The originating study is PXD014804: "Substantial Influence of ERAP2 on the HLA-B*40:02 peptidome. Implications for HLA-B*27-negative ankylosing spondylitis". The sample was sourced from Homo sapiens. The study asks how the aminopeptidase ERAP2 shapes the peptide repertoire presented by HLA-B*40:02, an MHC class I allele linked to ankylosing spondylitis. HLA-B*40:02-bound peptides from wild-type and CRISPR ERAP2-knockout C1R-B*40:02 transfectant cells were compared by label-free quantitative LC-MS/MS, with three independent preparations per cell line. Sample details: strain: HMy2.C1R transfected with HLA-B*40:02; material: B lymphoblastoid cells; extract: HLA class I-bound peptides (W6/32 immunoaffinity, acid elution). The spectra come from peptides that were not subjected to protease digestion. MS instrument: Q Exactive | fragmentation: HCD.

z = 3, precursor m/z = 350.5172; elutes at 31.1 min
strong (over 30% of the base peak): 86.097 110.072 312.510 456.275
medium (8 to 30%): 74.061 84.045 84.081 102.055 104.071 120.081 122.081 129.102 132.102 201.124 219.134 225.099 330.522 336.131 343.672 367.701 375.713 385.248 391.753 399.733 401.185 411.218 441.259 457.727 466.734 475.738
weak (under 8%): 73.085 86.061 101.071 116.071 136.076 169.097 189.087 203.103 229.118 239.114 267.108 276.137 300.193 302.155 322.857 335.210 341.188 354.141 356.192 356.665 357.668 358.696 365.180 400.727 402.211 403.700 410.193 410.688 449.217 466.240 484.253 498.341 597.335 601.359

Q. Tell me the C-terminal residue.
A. L/I, that is, leucine or isoleucine.

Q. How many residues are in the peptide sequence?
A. The peptide has 9 residues.

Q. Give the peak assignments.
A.
- Imm-L/I, 86.097
- Imm-H, 110.072
- y1, 132.102
- y8-H2O^2+, 466.734
- Imm-E-H2O, 84.045
- y2, 219.134
- a2, 201.124
- Imm-E, 102.055
- int ESH-H2O, 336.131
- y8^2+, 475.738
- y7^2+, 411.218
- y6^2+, 367.701
- y3, 356.192
- y4-H2O, 466.240
- Imm-Q, 101.071
- y7-H2O^2+, 402.211
- y4, 484.253
- y5, 597.335
- y6-H2O^2+, 358.696
- b2, 229.118
- int ESH, 354.141

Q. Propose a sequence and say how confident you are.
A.
* VESHIQHSL (confidence 99%)

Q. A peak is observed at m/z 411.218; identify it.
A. The ion y7^2+ gives the peak at m/z 411.218; it corresponds to the last 7 residues (SHIQHSL), charge 2+.